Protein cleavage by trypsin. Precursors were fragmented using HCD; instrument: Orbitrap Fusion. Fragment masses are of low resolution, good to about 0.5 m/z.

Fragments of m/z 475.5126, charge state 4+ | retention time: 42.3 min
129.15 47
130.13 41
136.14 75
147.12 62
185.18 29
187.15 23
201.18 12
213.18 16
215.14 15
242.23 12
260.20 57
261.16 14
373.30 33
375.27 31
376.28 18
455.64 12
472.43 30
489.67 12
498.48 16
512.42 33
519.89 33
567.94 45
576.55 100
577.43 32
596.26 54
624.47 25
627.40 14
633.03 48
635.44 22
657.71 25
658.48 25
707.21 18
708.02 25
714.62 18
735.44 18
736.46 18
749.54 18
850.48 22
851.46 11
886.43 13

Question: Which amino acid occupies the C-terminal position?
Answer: The residue is lysine (K).

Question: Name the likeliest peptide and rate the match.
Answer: LDRQNMQHQLYVILK
Match probability: 99%

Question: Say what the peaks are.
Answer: 576.55 b9++; 136.14 immonium Y; 147.12 y1; 260.20 y2; 596.26 y14+++; 633.03 b10++; 129.15 y1-H2O; 512.42 b8++; 373.30 y3; 472.43 y4; 187.15 y3++; 635.44 y5; 714.62 b11++; 627.40 b5; 886.43 b7; 242.23 y2-H2O; 201.18 a2

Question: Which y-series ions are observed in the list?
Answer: y1, y2, y3, y4, y5 and y14.

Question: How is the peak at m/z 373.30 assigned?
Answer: The signal at m/z 373.30 is annotated y3: the last 3 residues (ILK), charge 1+.